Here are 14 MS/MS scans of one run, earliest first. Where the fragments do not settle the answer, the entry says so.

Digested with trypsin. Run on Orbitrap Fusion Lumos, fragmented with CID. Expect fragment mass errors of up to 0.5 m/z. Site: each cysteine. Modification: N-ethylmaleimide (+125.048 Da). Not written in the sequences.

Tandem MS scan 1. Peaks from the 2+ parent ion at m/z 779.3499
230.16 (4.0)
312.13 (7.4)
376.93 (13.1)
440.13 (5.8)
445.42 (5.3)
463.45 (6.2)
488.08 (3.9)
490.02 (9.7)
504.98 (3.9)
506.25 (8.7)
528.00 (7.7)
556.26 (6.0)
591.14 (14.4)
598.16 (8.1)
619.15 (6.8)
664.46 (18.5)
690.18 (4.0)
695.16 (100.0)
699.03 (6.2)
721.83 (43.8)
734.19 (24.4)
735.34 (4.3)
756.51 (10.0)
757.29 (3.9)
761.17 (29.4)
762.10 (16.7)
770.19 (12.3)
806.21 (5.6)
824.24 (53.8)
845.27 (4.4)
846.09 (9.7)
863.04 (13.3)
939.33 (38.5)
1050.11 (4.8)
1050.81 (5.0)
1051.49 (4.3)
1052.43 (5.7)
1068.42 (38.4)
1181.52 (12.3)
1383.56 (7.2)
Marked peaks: y2 +HR 312.13; y3 +Q 440.13; y5 +SA 598.16; y6 +P 695.16; y7 +E 824.24; y8 +D 939.33; y9 +E 1068.42; y10 +L 1181.52; y11 2+ +F 664.46; y12 2+ +N 721.83; b2 +N(+0.98)N 230.16; b3 +F 376.93; b4 +L 490.02; b5 +E 619.15; b6 +D 734.19; b7 +E 863.04; b12 1383.56; y7-H2O 806.21; y9-NH3 1051.49; b7-H2O 845.27; b7-NH3 846.09; a5 or y10 2+ 591.14; parent-H2O 2+ 770.19; b6 13C 735.34
Sequences that fit: {"N(+0.98)NFLEDEPSAQHR": "highly likely, 90%", "NN(+0.98)FLEDEPSAQHR": "less likely, 5%"}

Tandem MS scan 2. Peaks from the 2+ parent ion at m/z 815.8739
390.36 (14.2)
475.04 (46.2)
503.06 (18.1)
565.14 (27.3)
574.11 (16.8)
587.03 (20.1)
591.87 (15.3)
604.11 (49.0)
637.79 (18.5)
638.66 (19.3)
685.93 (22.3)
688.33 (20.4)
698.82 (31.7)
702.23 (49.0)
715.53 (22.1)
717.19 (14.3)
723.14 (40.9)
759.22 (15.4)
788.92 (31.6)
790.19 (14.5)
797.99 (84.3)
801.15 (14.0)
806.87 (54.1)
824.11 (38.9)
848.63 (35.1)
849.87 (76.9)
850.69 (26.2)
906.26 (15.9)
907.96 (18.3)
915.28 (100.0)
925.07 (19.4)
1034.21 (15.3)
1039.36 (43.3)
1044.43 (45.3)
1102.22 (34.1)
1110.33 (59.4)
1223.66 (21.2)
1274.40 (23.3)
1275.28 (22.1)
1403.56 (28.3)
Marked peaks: y4 475.04; y5 +E 604.11; y6 +L 717.19; y8 +PT 915.28; y9 +E 1044.43; y11 +N(+0.98)D 1274.40; y11 2+ 637.79; y12 +E 1403.56; y12 2+ 702.23; y13 2+ +N 759.22; b5 587.03; y7-NH3 801.15; parent-H2O 2+ 806.87; y11 13C 1275.28
Sequences that fit: {"LNEN(+0.98)DEPTLEVNDK": "highly likely, 90%"}
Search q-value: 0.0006

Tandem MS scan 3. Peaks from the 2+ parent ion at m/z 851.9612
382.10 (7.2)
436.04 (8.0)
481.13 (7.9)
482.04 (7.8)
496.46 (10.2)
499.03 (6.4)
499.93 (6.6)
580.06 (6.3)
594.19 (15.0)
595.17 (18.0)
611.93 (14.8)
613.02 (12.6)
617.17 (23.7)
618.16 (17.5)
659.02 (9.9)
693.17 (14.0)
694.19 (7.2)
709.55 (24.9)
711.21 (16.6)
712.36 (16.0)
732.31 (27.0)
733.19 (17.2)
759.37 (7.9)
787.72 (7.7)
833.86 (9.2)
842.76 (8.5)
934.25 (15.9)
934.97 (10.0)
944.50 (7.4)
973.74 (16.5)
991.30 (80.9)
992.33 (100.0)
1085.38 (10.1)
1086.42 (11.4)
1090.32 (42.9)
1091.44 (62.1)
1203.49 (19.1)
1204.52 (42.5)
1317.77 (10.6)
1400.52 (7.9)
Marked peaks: y5 617.17; y6 +D 732.31; y8 +SD 934.25; y9 +G 991.30; y10 +V 1090.32; y11 +L 1203.49; y12 2+ +L 659.02; y15 2+ +GVT 787.72; b8 711.21; b12 1085.38; y13-NH3 1400.52; b6-H2O 481.13; b7-H2O 594.19; b7-NH3 595.17; b8-H2O 693.17; b8-H2O 13C 694.19
Sequences that fit: {"AGGVTLLVGSDDTNVRK as its M+1 isotope": "almost certain, 99%"}
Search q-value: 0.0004

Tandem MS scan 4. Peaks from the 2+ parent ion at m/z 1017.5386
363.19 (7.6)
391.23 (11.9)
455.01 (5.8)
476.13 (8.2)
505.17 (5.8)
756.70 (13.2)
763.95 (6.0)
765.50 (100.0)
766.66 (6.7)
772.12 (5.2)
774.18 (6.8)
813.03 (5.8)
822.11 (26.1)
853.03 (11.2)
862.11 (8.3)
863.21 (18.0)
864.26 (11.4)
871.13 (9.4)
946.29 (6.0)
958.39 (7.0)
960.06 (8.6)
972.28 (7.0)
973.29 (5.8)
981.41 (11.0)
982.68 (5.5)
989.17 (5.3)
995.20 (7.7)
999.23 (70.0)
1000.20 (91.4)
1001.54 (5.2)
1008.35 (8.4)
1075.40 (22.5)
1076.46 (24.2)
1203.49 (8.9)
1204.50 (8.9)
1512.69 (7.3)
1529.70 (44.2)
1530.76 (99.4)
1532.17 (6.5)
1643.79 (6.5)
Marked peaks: y8 863.21; y10 +PD 1075.40; y11 +Q 1203.49; y14 +PTQ 1529.70; y14 2+ 765.50; y15 2+ +I 822.11; y17 2+ +YI 960.06; b4 391.23; b9 958.39; b16 1643.79; y14-NH3 1512.69; a4 363.19; a5 476.13; y8 13C 864.26
Sequences that fit: {"GGYIIPTQQPDVTTTASRK as its M+1 isotope": "highly likely, 90%"}
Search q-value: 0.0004

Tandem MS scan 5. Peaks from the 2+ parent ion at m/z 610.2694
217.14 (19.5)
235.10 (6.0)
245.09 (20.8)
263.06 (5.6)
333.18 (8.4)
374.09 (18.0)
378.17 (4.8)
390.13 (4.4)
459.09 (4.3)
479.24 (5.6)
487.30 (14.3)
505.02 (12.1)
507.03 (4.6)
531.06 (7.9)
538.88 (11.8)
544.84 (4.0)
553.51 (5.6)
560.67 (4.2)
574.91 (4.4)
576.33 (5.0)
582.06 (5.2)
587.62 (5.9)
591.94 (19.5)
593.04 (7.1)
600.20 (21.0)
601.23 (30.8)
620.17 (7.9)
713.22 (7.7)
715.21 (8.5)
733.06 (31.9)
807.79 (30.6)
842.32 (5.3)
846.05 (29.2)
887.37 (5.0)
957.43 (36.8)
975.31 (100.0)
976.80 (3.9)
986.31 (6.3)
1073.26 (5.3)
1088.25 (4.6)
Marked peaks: y3 +ADK 333.18; y4 +G 390.13; y5 +N(+0.98) 505.02; y6 +C 733.06; y7 +L 846.05; y8 +E 975.31; y9 +I 1088.25; y9 2+ 544.84; b2 +MI 245.09; b3 +E 374.09; b4 +L 487.30; b5 +C 715.21; b7 +N(+0.98)G 887.37; b9 +AD 1073.26; a2 217.14; a4 459.09; parent-H2O 2+ 601.23
Sequences that fit: {"MIELCN(+0.98)GADK": "almost certain, 98%"}
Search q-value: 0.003

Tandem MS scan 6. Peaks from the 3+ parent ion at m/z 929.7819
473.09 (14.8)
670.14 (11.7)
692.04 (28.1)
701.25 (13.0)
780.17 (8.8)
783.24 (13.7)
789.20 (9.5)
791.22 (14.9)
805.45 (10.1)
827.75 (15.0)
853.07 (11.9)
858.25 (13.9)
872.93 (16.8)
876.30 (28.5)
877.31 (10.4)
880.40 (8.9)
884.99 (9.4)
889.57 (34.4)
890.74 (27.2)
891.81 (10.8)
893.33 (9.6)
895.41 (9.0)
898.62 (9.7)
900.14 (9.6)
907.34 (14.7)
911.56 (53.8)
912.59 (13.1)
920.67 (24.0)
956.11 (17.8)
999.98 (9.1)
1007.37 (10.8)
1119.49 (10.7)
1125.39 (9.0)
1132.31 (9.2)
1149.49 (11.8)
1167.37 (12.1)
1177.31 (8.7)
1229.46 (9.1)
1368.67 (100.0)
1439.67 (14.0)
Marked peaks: y7 789.20; y8 +S 876.30; y9 +M 1007.37; y14 2+ 780.17; y20 2+ 1119.49; b14 2+ 805.45; b17 2+ +GLM 956.11; y23 3+ or y8-H2O 858.25; y8 13C 877.31
Sequences that fit: {"LTGYDHVISIEHEDGLMSQNEGLTK as its M+1 isotope": "highly likely, 90%"}
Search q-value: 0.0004

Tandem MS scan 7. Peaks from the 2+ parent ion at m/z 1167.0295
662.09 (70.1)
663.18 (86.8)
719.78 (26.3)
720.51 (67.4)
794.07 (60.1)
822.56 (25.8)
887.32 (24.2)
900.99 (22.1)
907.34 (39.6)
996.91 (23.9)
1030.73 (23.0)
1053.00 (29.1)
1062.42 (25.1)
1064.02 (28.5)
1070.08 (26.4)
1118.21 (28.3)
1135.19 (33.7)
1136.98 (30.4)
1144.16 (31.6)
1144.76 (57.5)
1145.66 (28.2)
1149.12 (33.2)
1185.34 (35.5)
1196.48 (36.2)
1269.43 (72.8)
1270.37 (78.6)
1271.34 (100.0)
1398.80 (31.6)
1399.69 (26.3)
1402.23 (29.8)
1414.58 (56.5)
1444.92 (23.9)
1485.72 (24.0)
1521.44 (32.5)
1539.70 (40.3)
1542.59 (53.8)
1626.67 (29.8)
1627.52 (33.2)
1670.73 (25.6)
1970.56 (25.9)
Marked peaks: y7 794.07; y8 +L 907.34; y10 +DY 1185.34; y12 +TQ 1414.58; y13 +A 1485.72; y14 +G 1542.59; y15 +Q 1670.73; b7 663.18; b15 1539.70; b10-H2O 900.99; b15-H2O 1521.44
Sequences that fit: {"MAGGNMTQGATQDYLGDFQSIK": "highly likely, 90%"}
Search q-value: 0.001 | Specificity: one end was not made by the enzyme

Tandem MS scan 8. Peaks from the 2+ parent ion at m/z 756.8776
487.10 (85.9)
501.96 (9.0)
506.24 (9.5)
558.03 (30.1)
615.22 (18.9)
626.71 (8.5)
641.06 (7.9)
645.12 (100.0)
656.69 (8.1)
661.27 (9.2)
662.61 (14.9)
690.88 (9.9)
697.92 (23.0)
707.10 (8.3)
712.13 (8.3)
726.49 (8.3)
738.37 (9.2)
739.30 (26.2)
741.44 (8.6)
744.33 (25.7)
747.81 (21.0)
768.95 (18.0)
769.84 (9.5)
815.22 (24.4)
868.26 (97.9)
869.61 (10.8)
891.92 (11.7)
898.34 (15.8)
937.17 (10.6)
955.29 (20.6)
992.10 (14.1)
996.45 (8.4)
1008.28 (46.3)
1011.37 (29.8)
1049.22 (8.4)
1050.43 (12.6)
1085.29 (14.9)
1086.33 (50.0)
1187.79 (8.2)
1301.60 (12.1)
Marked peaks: y5 487.10; y6 +A 558.03; y7 +S 645.12; y8 +V 744.33; y9 +A 815.22; b8 868.26; b9 +S 955.29; b9-H2O 937.17; b10-H2O 1008.28; parent-H2O 2+ 747.81
Sequences that fit: {"Q(+0.98)LGCGLAVSAPGSAR": "more likely than not, 75%"}

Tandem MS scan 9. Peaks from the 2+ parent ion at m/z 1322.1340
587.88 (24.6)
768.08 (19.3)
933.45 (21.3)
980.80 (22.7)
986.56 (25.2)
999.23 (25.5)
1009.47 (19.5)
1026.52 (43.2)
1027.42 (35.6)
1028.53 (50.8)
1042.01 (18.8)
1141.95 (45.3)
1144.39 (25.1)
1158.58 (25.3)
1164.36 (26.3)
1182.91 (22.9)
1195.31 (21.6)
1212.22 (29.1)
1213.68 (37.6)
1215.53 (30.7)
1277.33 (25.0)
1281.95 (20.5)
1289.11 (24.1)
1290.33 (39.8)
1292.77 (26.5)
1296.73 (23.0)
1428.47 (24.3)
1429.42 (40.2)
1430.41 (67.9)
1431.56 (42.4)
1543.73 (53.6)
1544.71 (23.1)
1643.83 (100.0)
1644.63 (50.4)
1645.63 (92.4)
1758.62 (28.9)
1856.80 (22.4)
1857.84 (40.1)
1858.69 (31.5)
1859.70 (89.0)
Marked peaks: y9 1026.52; y13 1428.47; y17 1856.80; b6 587.88; y9-NH3 1009.47; y11-NH3 1195.31; b13-NH3 1296.73; y9 13C 1027.42
Sequences that fit: {"TDVSGQPVTLTLTDADGYTNEVTDK as its M+3 isotope": "more likely than not, 70%", "TDVSGQPVTLTLTDADGYTN(+0.98)EVTDK as its M+2 isotope": "less likely, 15%"}

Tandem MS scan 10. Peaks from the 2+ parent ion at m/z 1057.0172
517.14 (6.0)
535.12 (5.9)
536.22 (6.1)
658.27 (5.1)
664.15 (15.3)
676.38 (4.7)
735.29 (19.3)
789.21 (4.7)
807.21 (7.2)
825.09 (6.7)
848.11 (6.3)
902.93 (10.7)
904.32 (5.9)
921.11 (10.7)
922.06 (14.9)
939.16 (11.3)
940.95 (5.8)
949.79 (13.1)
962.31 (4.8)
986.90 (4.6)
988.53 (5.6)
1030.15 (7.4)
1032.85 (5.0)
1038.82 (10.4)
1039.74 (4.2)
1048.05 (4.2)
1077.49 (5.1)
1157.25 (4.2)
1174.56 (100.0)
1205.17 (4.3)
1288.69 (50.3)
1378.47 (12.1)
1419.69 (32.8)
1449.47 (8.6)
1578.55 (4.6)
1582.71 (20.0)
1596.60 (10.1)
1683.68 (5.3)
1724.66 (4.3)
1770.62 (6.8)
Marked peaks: y4 517.14; y5 +F 664.15; y6 +A 735.29; y7 +L 848.11; y8 +N 962.31; y9 +D 1077.49; y10 +P 1174.56; y11 +N 1288.69; y12 +M 1419.69; y13 +Y 1582.71; y14 +T 1683.68; y15 +S 1770.62; y16 2+ +Q 949.79; b7 825.09; b8 +N 939.16; b12 1378.47; b13 +A 1449.47; b14 +F 1596.60; b15 +Q 1724.66; y16-H2O 2+ 940.95; b6-H2O 676.38; b7-H2O 807.21; b8-H2O 921.11; b8-NH3 922.06; b14-H2O 1578.55; parent-H2O 2+ 1048.05
Sequences that fit: {"TLQSTYMNPDNLAFQEIK": "almost certain, 99%"}
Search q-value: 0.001 | Specificity: one end was not made by the enzyme

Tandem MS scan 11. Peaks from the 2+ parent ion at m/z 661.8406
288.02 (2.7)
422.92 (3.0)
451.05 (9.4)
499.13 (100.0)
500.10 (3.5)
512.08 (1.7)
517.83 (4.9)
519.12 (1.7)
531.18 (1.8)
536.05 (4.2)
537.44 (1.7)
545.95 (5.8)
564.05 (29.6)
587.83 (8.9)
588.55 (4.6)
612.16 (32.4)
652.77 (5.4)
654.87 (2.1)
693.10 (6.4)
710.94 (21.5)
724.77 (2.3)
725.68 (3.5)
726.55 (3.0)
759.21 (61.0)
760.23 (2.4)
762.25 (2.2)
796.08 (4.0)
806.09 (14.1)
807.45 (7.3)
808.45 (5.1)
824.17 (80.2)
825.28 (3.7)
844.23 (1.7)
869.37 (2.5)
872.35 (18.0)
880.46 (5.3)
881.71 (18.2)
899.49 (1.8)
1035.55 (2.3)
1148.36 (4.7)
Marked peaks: y4 499.13; y5 +I 612.16; y6 +F 759.21; y7 +L 872.35; y8 +Y 1035.55; b3 +N(+0.98)GD 288.02; b4 +Y 451.05; b5 +L 564.05; b6 +F 710.94; b7 +I 824.17; b10 +PQV 1148.36; b5-H2O 545.95; b6-H2O 693.10; b7-H2O 806.09; a4 422.92; a5 536.05; parent-H2O 2+ 652.77; y4 13C 500.10; y6 13C 760.23; b7 13C 825.28
Sequences that fit: {"N(+0.98)GDYLFIPQVR": "almost certain, 98%"}
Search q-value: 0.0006

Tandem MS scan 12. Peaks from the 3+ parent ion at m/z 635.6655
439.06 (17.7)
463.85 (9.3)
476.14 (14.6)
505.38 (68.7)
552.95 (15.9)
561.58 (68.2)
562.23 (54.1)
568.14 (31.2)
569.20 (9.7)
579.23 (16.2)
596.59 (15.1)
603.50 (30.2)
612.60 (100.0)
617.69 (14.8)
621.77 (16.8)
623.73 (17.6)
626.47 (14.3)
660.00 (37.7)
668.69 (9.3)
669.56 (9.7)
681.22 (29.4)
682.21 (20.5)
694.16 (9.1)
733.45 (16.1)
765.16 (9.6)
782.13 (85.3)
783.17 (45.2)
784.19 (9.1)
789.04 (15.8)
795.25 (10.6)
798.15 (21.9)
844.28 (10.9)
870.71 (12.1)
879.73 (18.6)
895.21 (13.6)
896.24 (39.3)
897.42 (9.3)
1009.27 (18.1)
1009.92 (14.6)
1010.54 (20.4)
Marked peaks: y3 +EYK 439.06; y4 +E 568.14; y5 +I 681.22; y6 +T 782.13; y7 +I 895.21; y9 2+ +DL 562.23; b4 476.14; b8 896.24; b9 +L 1009.27; b9 2+ 505.38; b10 2+ +I 561.58; b11 2+ +T 612.60; b12 2+ +I 668.69; b13 2+ +E 733.45; y4 13C 569.20; y6 13C 783.17; b8 13C 897.42
Sequences that fit: {"HPLQSFADLITIEEYK as its M+1 isotope": "almost certain, 99%"}
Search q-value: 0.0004

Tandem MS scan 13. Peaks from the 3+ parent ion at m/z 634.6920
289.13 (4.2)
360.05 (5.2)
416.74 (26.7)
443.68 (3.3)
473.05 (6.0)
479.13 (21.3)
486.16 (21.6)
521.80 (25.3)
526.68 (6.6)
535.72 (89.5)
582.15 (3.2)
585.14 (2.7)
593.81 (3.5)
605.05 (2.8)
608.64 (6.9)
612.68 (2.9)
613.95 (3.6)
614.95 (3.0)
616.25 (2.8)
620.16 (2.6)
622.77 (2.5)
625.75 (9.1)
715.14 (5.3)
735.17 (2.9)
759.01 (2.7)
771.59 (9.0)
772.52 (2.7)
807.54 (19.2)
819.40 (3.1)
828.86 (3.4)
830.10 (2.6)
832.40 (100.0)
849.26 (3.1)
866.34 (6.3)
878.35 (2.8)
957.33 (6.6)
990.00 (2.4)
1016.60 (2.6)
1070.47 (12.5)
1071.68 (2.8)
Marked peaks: y3 +GGR 289.13; y4 +A 360.05; y7 +VYL 735.17; y8 +P 832.40; y8 2+ 416.74; y10 +AL 1016.60; y11 2+ +M(+15.99) 582.15; b8 2+ 443.68; b9 +A 957.33; b9 2+ 479.13; b10 +L 1070.47; b10 2+ 535.72; b14 2+ 771.59; b15 2+ +A 807.54
Sequences that fit: {"VRVN(+0.98)GVLM(+15.99)ALPVYLAGGR": "more likely than not, 75%"}

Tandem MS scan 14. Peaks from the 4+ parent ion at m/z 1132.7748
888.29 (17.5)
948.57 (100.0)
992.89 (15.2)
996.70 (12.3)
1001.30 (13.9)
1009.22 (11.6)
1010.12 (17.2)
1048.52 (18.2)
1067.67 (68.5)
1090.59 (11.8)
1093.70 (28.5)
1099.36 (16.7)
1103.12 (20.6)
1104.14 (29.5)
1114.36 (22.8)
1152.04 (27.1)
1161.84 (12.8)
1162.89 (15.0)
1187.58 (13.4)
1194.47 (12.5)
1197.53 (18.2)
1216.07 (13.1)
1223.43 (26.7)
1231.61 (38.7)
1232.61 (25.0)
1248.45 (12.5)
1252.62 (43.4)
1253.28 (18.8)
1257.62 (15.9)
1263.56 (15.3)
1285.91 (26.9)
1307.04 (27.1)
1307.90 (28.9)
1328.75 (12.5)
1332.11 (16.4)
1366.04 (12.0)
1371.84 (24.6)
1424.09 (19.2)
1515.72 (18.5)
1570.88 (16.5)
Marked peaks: y8 948.57; y11 +PAD 1231.61; y22 2+ 1197.53; y23 2+ +M 1263.56; y24 2+ +H 1332.11; y24 3+ 888.29; y32 3+ 1223.43; y33 3+ +S 1252.62; b20 2+ 1152.04; b21 2+ +Q 1216.07; b29 3+ 1099.36; b22-H2O 2+ 1257.62; y11 13C 1232.61
Sequences that fit: {"EEGVEEVSYESFDHNIHMAVQTVPADDEHPADSIVQVFQK as its M+2 isotope": "highly likely, 90%"}
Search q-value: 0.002